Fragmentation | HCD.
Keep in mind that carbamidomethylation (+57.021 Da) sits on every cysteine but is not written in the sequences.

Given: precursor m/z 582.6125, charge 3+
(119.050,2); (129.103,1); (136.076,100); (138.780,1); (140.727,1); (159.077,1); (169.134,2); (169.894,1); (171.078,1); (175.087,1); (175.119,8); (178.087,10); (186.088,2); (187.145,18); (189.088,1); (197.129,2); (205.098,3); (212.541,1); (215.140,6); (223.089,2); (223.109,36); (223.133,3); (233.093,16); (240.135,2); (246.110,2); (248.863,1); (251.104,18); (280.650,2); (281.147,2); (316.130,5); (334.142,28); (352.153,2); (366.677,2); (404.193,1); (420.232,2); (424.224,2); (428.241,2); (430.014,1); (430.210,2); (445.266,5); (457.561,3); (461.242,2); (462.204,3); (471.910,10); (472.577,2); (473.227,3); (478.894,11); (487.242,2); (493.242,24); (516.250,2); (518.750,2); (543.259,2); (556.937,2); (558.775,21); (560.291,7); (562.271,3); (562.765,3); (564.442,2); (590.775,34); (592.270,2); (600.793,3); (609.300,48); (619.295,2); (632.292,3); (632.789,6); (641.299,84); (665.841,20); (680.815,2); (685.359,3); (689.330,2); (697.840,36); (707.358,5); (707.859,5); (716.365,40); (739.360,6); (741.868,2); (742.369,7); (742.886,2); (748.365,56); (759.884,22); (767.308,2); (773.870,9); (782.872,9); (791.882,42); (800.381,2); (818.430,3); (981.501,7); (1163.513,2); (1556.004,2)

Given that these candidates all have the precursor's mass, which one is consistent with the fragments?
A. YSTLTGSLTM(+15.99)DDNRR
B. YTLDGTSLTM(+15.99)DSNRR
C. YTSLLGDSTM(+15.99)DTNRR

It is A, YSTLTGSLTM(+15.99)DDNRR. b and y ions that find a matching peak: 14 for A, 4 for B and 7 for C.

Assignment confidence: firm, 99%
Assignments: 136.076 imm(Y); 159.077 internal-TG; 171.078 internal-ST-H2O; 175.119 y1; 187.145 internal-TL-CO; 189.088 internal-ST; 197.129 internal-TL-H2O; 215.140 internal-TL; 223.109 a2; 223.133 y3++; 233.093 b2-H2O; 246.110 internal-TGS; 251.104 b2; 280.650 y4++; 334.142 b3-H2O; 352.153 b3; 428.241 y3-NH3; 430.210 y7-CH4SO++; 445.266 y3; 462.204 y7++; 518.750 y8++; 558.775 y10-CH4SO++; 560.291 y4; 590.775 y10++; 609.300 y11-CH4SO++; 632.292 y11-H2O++; 632.789 y11-NH3++; 641.299 y11++; 665.841 y12-CH4SO++; 689.330 y12-NH3++; 697.840 y12++; 716.365 y13-CH4SO++; 739.360 y13-H2O++; 748.365 y13++; 759.884 y14-CH4SO++; 782.872 y14-H2O++; 791.882 y14++; 1163.513 y10-NH3